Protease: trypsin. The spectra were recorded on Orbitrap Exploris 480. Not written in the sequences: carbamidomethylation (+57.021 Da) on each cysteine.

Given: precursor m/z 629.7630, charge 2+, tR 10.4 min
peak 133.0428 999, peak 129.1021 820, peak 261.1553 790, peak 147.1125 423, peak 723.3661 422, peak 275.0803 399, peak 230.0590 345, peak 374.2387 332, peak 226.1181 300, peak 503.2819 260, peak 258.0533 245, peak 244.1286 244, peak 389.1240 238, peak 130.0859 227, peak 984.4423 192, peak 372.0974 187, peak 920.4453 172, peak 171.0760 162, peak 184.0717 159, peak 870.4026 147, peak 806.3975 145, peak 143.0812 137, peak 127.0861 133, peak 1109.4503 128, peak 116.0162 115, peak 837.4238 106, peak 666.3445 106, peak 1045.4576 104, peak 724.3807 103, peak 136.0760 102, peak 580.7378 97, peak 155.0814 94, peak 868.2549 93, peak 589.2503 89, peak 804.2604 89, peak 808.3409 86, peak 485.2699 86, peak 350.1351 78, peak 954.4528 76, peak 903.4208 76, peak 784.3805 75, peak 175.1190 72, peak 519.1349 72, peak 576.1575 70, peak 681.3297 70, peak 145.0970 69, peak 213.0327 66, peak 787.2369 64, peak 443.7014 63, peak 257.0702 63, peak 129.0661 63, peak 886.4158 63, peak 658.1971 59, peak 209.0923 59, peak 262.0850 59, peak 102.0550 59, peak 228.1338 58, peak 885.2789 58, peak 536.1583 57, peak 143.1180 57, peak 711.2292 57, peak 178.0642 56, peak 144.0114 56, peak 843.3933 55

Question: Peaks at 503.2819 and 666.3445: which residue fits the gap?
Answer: The peaks are 163.0626 apart, matching tyrosine (Y) with residue mass 163.0633.

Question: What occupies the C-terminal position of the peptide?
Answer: That is lysine (K).

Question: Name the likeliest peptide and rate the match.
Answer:
1) CNNM[+15.9949]GYEINK [0.99]

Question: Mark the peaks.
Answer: 147.11 = y1 +K; 261.16 = y2 +N; 374.24 = y3 +I; 503.28 = y4 +E; 666.34 = y5 +Y; 723.37 = y6 +G; 870.40 = y7 +M[+15.9949]; 984.44 = y8 +N; 275.08 = b2 +CN; 389.12 = b3 +N; 536.16 = b4 +M[+15.9949]; 885.28 = b7 +GYE; 129.10 = y1-H2O; 130.09 = y1-NH3; 244.13 = y2-NH3; 485.27 = y4-H2O; 806.40 = y7-CH4SO; 920.45 = y8-CH4SO; 257.07 = b2-H2O; 258.05 = b2-NH3; 372.10 = b3-NH3; 519.13 = b4-NH3; 576.16 = b5-NH3; 868.25 = b7-NH3; 133.04 = a1; 228.13 = internal-IN; 262.09 = internal-NM[+15.9949]; 350.14 = internal-GYE; 102.06 = imm E; 136.08 = imm Y

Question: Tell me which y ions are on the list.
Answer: y1, y2, y3, y4, y5, y6, y7 and y8.

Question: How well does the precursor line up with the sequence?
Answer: m/z (calc) = 629.7632; error = -0.3 ppm.

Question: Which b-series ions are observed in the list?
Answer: b2, b3, b4 and b7.

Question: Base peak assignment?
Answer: m/z: 133.0428 | Ion: a1 | Description: the first residue (C), charge 1+, minus CO